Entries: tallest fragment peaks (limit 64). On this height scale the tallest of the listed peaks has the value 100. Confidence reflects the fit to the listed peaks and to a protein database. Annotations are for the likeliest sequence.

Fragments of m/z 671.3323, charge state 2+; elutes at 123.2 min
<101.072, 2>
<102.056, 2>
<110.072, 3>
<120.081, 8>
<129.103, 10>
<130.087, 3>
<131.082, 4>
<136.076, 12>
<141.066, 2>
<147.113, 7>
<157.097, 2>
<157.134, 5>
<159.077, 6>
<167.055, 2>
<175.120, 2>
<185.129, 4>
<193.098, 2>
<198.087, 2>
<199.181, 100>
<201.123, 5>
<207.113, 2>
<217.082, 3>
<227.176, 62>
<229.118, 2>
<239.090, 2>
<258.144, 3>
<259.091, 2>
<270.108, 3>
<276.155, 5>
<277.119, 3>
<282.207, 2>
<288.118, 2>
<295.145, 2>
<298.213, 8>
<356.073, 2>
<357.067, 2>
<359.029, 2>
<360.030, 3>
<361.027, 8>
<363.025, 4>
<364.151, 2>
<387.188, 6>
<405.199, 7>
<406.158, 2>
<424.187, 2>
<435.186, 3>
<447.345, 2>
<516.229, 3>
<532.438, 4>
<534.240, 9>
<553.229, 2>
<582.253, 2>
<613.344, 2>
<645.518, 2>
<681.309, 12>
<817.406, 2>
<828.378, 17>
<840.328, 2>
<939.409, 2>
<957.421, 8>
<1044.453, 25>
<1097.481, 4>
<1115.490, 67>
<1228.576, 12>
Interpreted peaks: {"y1 +K": 147.113, "y2 +E": 276.155, "y3 +E": 405.199, "y4 +E": 534.240, "y5 +F": 681.309, "y6 +F": 828.378, "y7 +E": 957.421, "y8 +S": 1044.453, "y9 +A": 1115.490, "y10 +L": 1228.576, "b2 +IL": 227.176, "b3 +A": 298.213, "y1-H2O": 129.103, "y1-NH3": 130.087, "y2-H2O": 258.144, "y3-H2O": 387.188, "y4-H2O": 516.229, "y7-H2O": 939.409, "y9-H2O": 1097.481, "a2": 199.181, "AS-CO internal": 131.082, "AS-H2O internal": 141.066, "LA-CO internal": 157.134, "AS internal": 159.077, "LA internal": 185.129, "SE internal": 217.082, "EE internal": 259.091, "ASE-H2O internal": 270.108, "EF internal": 277.119, "ASE internal": 288.118, "FF internal": 295.145, "SEF internal": 364.151, "EFF internal": 424.187, "ASEF internal": 435.186, "EFFE internal": 553.229, "E immonium": 102.056, "F immonium": 120.081}
Plausible peptides: {"ILASEFFEEEK": "99%"}
Elemental formula: C62H92N12O21 | Theoretical neutral mass: 1340.6500 Da | Precursor mass error: +0.0 ppm | Bonds covered: 10 of 10 | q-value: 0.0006 | From protein: PHD finger protein 3 (PHF3, Q92576) | Cleavage: one end was not made by the enzyme

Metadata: The sample was taken from Homo sapiens. The study identifies PHF3 as a reader of the phosphorylated RNA polymerase II C-terminal domain and a regulator of transcription and mRNA stability. This dataset maps the PHF3 interactome: FLAG-tagged PHF3 was transiently expressed in HEK293T cells and immunoprecipitated with anti-FLAG beads, with empty-vector immunoprecipitations as controls, across several independent experiments. Sample details: strain: HEK293T; material: cells (anti-FLAG immunoprecipitate); time: 48 h after transfection. The proteins underwent trypsin digestion. Recorded with HCD fragmentation (instrument: Q Exactive).